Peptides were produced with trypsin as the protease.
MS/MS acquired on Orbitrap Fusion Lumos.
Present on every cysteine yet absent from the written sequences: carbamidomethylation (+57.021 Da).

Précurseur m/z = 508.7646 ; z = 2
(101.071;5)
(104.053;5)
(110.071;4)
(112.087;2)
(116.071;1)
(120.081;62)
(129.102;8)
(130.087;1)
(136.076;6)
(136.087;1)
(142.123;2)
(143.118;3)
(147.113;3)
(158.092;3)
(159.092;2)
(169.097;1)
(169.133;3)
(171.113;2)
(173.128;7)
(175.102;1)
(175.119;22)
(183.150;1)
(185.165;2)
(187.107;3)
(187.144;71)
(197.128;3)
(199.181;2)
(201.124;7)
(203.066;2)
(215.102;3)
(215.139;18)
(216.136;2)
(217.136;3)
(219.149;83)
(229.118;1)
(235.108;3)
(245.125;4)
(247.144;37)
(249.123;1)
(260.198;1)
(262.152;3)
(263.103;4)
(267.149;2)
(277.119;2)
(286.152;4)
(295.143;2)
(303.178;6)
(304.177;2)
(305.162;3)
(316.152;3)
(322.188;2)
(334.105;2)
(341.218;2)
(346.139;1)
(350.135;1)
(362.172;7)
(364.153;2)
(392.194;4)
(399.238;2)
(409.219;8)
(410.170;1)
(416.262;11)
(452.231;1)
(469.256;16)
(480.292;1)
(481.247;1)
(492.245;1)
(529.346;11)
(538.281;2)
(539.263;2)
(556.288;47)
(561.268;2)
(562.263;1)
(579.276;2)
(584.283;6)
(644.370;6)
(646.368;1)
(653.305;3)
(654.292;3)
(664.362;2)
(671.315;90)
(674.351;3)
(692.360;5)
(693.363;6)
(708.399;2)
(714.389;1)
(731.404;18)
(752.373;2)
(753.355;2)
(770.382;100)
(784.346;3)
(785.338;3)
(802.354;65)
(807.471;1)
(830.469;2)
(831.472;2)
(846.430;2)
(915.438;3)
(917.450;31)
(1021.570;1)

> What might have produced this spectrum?
VFVDFFSR (0.99)

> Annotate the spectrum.
imm R-NH3 112.087
imm F 120.081
y1-NH3 158.092
y1 175.119
internal VD-CO 187.107
internal VD 215.102
a2 219.149
internal FS 235.108
y2-NH3 245.125
b2 247.144
y2 262.152
internal DF 263.103
internal FF-CO 267.149
internal FF 295.143
internal FVD 362.172
y3-NH3 392.194
y3 409.219
internal DFF 410.170
y4-H2O 538.281
y4-NH3 539.263
y4 556.288
y5-H2O 653.305
y5-NH3 654.292
y5 671.315
y6-H2O 752.373
y6-NH3 753.355
y6 770.382
y7 917.450

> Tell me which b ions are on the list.
b2.